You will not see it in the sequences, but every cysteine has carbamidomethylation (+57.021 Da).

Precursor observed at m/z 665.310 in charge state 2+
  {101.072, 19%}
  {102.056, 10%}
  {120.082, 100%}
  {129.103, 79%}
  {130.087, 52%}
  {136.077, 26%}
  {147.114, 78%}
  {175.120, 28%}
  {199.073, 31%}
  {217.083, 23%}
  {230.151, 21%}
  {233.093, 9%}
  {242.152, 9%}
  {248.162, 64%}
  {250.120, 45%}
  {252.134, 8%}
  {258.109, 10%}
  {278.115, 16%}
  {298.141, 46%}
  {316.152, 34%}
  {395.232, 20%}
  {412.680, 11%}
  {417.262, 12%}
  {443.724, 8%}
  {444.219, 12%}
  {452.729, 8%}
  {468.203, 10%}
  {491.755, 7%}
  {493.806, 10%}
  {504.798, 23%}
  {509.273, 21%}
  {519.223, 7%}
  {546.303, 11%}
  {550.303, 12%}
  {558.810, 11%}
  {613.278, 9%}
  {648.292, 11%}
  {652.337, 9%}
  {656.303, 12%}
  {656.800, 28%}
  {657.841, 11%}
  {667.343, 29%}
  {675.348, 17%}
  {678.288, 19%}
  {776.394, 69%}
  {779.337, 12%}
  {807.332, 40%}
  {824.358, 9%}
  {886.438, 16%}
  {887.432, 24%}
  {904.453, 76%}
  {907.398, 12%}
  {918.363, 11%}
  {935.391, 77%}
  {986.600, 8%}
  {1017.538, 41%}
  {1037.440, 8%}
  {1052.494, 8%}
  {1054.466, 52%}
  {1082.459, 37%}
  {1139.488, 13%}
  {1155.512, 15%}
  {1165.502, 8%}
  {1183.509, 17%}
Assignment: NYERDEQFTK [99%]
Formula: C57H84N16O21
Share of listed intensity explained: 57%
Bond coverage: 6 of 9
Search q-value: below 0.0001
Source protein: Sterol 24-C-methyltransferase (ERG6, O74198)
Order taken from the database: N1-Y2, E3-D5
Peak labels: 147.114 -> y1; 248.162 -> y2; 395.232 -> y3; 652.337 -> y5; 278.115 -> b2; 678.288 -> b5; 807.332 -> b6; 935.391 -> b7; 468.203 -> b7 2+; 1082.459 -> b8; 1183.509 -> b9; 129.103 -> y1-H2O; 130.087 -> y1-NH3; 230.151 -> y2-H2O; 918.363 -> b7-NH3; 1165.502 -> b9-H2O; 250.120 -> a2; 779.337 -> a6; 907.398 -> a7; 1054.466 -> a8; 1155.512 -> a9; 656.303 -> parent-H2O 2+; 656.800 -> parent-NH3 2+; 258.109 -> int(EQ); 101.072 -> Imm-Q; 102.056 -> Imm-E; 120.082 -> Imm-F; 136.077 -> Imm-Y

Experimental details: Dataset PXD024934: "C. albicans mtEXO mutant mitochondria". Material from Candida albicans was analysed. Recorded for this sample: material: isolated mitochondria; extract: FASP trypsin digest. The protease used was trypsin. MS/MS on LTQ Orbitrap Elite, fragmentation by HCD.